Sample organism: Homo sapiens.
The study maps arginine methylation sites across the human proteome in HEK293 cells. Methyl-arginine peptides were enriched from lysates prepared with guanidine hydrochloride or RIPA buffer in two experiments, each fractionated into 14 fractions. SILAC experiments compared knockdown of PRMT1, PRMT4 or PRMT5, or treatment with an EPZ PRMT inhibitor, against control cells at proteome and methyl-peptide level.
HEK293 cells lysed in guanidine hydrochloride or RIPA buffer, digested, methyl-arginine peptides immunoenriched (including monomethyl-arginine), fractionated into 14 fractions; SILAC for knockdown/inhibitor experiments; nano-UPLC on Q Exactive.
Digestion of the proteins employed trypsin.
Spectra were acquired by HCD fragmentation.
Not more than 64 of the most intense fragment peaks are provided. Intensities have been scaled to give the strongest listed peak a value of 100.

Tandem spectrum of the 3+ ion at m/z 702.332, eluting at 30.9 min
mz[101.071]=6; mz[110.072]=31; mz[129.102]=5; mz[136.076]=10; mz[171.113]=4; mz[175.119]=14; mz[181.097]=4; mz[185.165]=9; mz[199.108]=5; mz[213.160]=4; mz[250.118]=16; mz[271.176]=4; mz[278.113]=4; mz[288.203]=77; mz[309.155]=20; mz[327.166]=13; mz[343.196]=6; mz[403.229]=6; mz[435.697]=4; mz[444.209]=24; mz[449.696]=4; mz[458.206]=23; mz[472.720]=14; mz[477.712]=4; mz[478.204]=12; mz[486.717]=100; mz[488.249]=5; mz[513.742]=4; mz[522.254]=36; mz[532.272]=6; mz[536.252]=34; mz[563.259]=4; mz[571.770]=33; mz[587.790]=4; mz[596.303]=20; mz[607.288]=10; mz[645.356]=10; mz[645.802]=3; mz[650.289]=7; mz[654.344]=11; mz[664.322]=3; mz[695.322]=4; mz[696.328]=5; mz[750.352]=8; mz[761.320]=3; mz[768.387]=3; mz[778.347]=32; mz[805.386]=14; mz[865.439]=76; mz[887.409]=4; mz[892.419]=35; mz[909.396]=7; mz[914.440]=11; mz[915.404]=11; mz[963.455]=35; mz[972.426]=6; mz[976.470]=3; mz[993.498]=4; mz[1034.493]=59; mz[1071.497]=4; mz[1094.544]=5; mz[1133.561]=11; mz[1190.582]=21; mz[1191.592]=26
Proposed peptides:
- NYSREQHGVAASC[Carbamidomethyl]LEDLR 99%
Calculated mass: 2103.9756 Da
Share of listed intensity explained: 71%
Neutral mass: 2103.974 Da
Stretches of unproven order: N1-Y2, S3-E5
Fragment ions:
mz[101.071]=6 [immonium Q]; mz[110.072]=31 [immonium H]; mz[129.102]=5 [?]; mz[136.076]=10 [immonium Y]; mz[171.113]=4 [int. VA]; mz[175.119]=14 [y1]; mz[181.097]=4 [?]; mz[185.165]=9 [?]; mz[199.108]=5 [?]; mz[213.160]=4 [?]; mz[250.118]=16 [a2]; mz[271.176]=4 [y2-NH3]; mz[278.113]=4 [b2]; mz[288.203]=77 [y2]; mz[309.155]=20 [?]; mz[327.166]=13 [?]; mz[343.196]=6 [?]; mz[403.229]=6 [y3]; mz[435.697]=4 [?]; mz[444.209]=24 [?]; mz[449.696]=4 [b7-NH3(2+)]; mz[458.206]=23 [b7(2+)]; mz[472.720]=14 [?]; mz[477.712]=4 [b8-H2O(2+)]; mz[478.204]=12 [b8-NH3(2+)]; mz[486.717]=100 [b8(2+)]; mz[488.249]=5 [?]; mz[513.742]=4 [?]; mz[522.254]=36 [?]; mz[532.272]=6 [y4]; mz[536.252]=34 [b9(2+)]; mz[563.259]=4 [b10-NH3(2+)]; mz[571.770]=33 [b10(2+)]; mz[587.790]=4 [?]; mz[596.303]=20 [?]; mz[607.288]=10 [b11(2+)]; mz[645.356]=10 [y5]; mz[645.802]=3 [?]; mz[650.289]=7 [b5]; mz[654.344]=11 [?]; mz[664.322]=3 [y12(2+)]; mz[695.322]=4 [?]; mz[696.328]=5 [prec-H2O(3+)]; mz[750.352]=8 [a6]; mz[761.320]=3 [b6-NH3]; mz[768.387]=3 [?]; mz[778.347]=32 [b6]; mz[805.386]=14 [y6]; mz[865.439]=76 [?]; mz[887.409]=4 [a7]; mz[892.419]=35 [y7]; mz[909.396]=7 [b16(2+)]; mz[914.440]=11 [y16(2+)]; mz[915.404]=11 [b7]; mz[963.455]=35 [y8]; mz[972.426]=6 [b8]; mz[976.470]=3 [?]; mz[993.498]=4 [?]; mz[1034.493]=59 [y9]; mz[1071.497]=4 [b9]; mz[1094.544]=5 [?]; mz[1133.561]=11 [y10]; mz[1190.582]=21 [y11]; mz[1191.592]=26 [y11 iso1]